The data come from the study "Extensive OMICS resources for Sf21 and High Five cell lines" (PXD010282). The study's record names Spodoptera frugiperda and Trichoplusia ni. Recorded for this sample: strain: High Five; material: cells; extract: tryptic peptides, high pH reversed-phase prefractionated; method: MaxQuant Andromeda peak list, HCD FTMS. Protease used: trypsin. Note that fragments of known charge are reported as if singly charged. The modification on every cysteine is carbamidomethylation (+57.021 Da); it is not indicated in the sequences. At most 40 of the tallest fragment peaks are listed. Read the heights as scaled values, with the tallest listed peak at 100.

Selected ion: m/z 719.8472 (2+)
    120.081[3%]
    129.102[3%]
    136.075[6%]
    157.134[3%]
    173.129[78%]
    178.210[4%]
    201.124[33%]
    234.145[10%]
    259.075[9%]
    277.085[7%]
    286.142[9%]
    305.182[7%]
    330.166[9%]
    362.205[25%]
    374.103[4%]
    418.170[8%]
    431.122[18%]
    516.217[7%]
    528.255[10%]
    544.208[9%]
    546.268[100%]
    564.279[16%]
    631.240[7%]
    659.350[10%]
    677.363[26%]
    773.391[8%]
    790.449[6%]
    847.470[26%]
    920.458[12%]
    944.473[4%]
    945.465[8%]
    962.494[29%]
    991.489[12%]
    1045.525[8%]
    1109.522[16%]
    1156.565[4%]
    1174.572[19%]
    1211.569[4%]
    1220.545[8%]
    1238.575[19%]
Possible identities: {"SIEM[Oxidation]DGLLW[Oxidation]GASK": "probable, 90%"}
PTMs: oxidation on M4 and oxidation on W9; Formula: C62H99N15O22S; Calculated mass: 1437.6810 Da; Backbone bonds with an ion: 10 of 12; Protein: Elongation factor 1-beta' (LOC113507643, A0A7E5WZM8); Location: 163-175; Neutral mass: 1437.680 Da
Interpreted peaks:
y2 234.145
y3 305.182
y4 362.205
y5 564.279
y6 677.363
y7 790.449
y8 847.470
y9 962.494
y10 1109.522
y11 1238.575
b2 201.124
b3 330.166
y1-H2O 129.102
y5-H2O 546.268
y6-H2O 659.350
y9-NH3 945.465
y11-CH4SO 1174.572
b6-H2O 631.240
a2 173.129
internal EM[Oxidation]-H2O 259.075
internal EM[Oxidation] 277.085
internal DGL 286.142
internal W[Oxidation]GAS 418.170